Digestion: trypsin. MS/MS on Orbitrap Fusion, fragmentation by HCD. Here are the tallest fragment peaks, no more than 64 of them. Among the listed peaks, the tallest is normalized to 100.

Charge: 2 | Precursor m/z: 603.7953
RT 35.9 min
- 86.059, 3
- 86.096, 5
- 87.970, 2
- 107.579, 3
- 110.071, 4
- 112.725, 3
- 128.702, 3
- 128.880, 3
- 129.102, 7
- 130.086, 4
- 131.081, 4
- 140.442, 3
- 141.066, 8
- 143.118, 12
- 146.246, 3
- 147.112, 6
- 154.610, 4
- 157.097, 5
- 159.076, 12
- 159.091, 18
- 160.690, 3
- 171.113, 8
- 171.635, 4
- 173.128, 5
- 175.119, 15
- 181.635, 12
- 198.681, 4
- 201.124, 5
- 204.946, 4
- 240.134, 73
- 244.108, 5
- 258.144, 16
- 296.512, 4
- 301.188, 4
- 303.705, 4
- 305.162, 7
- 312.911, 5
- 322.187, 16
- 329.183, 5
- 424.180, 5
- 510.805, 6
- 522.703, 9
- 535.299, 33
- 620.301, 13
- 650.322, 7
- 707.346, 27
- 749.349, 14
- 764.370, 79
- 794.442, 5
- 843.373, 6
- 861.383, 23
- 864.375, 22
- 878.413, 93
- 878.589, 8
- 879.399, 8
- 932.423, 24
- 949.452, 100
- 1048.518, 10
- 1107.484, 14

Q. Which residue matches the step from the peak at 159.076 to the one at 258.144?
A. For a gap of 99.068, the match is valine (V), with residue mass 99.068.

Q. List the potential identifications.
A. GTVANGGDNVFR
Confidence: 99%

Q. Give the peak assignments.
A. a2 (131.081) | b2-H2O (141.066) | VA-CO internal (143.118) | b2 (159.076) | VA internal (171.113) | TV-CO internal (173.128) | y1 (175.119) | TV internal (201.124) | b3-H2O (240.134) | b3 (258.144) | a4 (301.188) | y2-NH3 (305.162) | y2 (322.187) | b4 (329.183) | y4 (535.299) | y5 (650.322) | y6 (707.346) | y7 (764.370) | y8-NH3 (861.383) | y8 (878.413) | y9-NH3 (932.423) | y9 (949.452) | y10 (1048.518)

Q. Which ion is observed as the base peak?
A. The m/z 949.452 peak is y9, meaning the last 9 residues (ANGGDNVFR), charge 1+.